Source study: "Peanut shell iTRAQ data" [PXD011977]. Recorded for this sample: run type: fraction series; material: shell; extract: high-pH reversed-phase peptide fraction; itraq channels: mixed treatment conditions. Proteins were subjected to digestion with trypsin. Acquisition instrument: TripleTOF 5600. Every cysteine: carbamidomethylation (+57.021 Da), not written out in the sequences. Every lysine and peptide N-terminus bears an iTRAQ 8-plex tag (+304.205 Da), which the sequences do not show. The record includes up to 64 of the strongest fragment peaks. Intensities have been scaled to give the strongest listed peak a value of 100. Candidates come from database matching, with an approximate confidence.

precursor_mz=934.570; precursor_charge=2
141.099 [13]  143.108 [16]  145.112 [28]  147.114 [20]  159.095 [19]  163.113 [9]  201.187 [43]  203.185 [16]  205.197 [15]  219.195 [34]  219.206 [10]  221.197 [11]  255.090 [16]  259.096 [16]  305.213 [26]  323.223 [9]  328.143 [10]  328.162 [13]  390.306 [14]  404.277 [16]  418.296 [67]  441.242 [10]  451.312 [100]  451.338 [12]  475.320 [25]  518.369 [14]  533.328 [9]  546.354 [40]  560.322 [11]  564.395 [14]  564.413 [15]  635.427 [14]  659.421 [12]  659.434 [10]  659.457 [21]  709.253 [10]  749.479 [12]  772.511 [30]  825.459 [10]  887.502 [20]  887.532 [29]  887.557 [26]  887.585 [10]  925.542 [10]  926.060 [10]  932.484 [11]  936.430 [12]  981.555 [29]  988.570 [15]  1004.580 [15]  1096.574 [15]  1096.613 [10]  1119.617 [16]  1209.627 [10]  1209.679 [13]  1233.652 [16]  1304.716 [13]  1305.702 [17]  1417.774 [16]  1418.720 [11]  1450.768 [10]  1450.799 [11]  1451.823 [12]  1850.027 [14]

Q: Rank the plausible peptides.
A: LGALLDTMNALK
ID confidence: 99%

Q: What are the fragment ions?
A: intact tag (305.21); a1+ (390.31); b1+ (418.30); y1+ (451.31); b2+ (475.32); a3+ (518.37); b3+ (546.35); y2+ (564.40); y3+ (635.43); b4+ (659.43); y4+ (749.48); b5+ (772.51); b6+ (887.56); prec-H2O++ (925.54); prec-NH3++ (926.06); y6+ (981.56); y7+ (1096.61); b8+ (1119.62); y8+ (1209.68); b9+ (1233.65); b10+ (1304.72); b11+ (1417.77); y11+ (1450.80)